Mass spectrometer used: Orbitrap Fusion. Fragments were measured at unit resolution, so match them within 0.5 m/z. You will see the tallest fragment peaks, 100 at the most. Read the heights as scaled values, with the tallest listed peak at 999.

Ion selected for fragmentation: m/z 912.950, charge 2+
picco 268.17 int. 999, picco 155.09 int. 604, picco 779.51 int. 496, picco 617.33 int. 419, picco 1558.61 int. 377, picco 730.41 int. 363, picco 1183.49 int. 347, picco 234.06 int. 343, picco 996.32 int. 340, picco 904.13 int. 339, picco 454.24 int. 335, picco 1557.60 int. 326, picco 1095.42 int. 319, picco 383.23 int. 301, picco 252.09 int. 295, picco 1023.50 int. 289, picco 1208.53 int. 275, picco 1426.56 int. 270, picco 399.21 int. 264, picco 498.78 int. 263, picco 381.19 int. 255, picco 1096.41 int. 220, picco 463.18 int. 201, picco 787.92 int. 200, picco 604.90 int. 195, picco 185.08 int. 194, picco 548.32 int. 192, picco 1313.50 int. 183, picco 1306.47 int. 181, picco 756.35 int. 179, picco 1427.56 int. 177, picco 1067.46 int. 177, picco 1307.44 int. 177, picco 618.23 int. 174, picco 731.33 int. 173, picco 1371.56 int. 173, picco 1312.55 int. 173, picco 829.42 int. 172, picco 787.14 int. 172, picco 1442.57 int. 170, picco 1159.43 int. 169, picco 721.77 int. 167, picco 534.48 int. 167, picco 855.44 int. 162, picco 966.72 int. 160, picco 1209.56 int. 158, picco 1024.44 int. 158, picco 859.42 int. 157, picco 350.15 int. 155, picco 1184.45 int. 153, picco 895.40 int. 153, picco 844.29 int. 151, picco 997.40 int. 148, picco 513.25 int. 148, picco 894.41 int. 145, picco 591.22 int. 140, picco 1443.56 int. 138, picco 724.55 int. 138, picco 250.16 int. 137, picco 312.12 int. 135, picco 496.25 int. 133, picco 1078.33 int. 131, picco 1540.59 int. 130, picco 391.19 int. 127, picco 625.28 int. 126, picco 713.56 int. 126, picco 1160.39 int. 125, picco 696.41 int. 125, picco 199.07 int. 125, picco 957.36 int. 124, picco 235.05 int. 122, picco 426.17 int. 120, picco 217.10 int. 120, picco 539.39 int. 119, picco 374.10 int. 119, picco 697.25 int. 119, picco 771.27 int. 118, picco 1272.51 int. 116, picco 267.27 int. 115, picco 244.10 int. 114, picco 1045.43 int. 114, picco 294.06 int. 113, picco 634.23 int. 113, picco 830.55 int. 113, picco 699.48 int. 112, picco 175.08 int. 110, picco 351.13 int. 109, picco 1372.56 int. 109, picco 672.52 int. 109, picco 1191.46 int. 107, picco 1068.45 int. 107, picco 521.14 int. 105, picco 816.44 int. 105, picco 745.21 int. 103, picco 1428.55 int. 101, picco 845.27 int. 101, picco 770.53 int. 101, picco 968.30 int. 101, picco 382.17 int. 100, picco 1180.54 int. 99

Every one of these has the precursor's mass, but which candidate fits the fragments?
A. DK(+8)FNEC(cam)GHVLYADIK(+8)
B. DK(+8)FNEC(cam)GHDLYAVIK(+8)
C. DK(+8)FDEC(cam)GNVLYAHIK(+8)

Answer: A
Compare the matched b and y ions: 30 for A, 19 for B and 11 for C.

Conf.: 0.99
What each peak is:
268.17  y2
155.09  y1
779.51  b13(2+)
617.33  y5
1558.61  b13 M+1
730.41  y6
1183.49  y10
234.06  b2-H2O
996.32  b8
904.13  precursor-H2O(2+)
454.24  y4
1557.60  b13
1095.42  b9
383.23  y3
252.09  b2
1023.50  y9
1208.53  b10
1426.56  y12
399.21  b3
381.19  b3-H2O
1096.41  b9 M+1
1427.56  y12 M+1
1067.46  a9
618.23  y5 M+1
731.33  y6 M+1
1371.56  b11
1312.55  y11
829.42  y7
1442.57  b12
855.44  y14(2+)
1209.56  b10 M+1
1024.44  y9 M+1
859.42  b7
1184.45  y10 M+1
997.40  b8 M+1
513.25  b4
1443.56  b12 M+1
250.16  y2-H2O
496.25  b4-NH3
1540.59  b13-NH3
625.28  b5-NH3
830.55  y7 M+1
1372.56  b11 M+1
1191.46  b10-NH3
1180.54  a10